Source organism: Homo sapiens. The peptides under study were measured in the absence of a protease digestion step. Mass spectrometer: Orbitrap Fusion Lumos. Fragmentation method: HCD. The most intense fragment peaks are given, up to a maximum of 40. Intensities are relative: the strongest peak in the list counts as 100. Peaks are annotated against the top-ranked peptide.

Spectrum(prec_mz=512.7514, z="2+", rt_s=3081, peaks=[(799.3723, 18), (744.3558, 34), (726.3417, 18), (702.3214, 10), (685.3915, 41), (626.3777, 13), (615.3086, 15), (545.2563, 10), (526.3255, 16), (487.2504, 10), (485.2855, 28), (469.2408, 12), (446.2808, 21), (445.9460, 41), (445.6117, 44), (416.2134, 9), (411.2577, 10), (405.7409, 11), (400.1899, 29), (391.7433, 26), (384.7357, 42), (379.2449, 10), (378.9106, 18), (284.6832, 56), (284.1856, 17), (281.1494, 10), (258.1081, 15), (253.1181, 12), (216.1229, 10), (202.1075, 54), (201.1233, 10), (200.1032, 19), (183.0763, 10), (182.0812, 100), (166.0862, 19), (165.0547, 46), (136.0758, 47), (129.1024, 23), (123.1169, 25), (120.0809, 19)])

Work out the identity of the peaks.
- 136.0758: imm(Y)
- 182.0812: y(1)
- 183.0763: b(2)-NH3
- 200.1032: b(2)
- 281.1494: y(2)
- 416.2134: int. QSSL
- 469.2408: b(5)-H2O
- 487.2504: b(5)
- 615.3086: b(6)
- 726.3417: b(7)-H2O
- 744.3558: b(7)

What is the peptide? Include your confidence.
AQSSLQEVY
Probability correct: 0.99

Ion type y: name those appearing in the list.
y1 and y2.